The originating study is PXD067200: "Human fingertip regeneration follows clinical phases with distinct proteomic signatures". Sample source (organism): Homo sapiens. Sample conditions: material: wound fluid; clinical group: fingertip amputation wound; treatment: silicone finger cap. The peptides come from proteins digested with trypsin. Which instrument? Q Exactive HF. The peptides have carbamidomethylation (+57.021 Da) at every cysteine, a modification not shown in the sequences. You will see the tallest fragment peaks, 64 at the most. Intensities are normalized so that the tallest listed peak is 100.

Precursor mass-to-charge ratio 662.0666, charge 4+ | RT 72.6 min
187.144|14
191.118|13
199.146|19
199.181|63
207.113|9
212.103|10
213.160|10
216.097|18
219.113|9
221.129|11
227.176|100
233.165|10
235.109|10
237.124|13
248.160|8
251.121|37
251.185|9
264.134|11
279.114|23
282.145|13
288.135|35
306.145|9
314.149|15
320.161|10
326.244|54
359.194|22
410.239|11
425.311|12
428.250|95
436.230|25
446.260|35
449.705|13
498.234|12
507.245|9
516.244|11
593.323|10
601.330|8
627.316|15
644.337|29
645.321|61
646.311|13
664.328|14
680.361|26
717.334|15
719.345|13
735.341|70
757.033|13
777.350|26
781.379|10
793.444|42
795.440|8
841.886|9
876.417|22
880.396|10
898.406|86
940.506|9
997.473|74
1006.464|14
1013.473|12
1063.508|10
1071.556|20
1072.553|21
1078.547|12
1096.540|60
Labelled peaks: 288.14 b3-H2O | 306.15 b3 | 436.23 y3 | 498.23 y8-H2O++ | 507.25 y8++ | 777.35 y6 | 841.89 y13++ | 876.42 y7 | 997.47 y16-H2O++ | 1006.46 y16++ | 1013.47 y8
Best match: GTFSQLSELH(ox)CDKLHVDPENFR [0.35]